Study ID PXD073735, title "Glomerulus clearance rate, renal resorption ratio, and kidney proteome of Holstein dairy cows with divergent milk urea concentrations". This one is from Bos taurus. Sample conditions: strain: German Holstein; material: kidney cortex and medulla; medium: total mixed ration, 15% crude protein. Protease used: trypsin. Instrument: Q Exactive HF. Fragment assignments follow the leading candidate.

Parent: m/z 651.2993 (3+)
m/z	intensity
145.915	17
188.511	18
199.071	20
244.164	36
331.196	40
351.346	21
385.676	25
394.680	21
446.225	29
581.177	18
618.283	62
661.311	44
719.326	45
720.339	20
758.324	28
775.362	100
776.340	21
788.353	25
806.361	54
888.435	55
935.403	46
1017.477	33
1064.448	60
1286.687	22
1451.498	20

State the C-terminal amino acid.
K, that is, lysine.

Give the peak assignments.
y2 at 244.16; y3 at 331.20; y4 at 446.23; y6 at 661.31; y7 at 775.36; y8 at 888.44; y9 at 1017.48; b6 at 618.28; b7 at 719.33; b8 at 806.36; b9 at 935.40; b10 at 1064.45; y7-17 at 758.32; b8-18 at 788.35; b8-18^2 at 394.68

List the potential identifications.
RTASSDTSEELNSQDSPK
Confidence: 0.99
Runners-up: none in contention

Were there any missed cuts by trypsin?
n = 1; after R1.

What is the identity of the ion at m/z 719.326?
m/z: 719.326 | Ion: b7 | Description: the first 7 residues (RTASSDT), charge 1+

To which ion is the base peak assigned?
The m/z 775.362 peak is y7, meaning the last 7 residues (NSQDSPK), charge 1+.

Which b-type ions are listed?
b6, b7, b8, b9 and b10.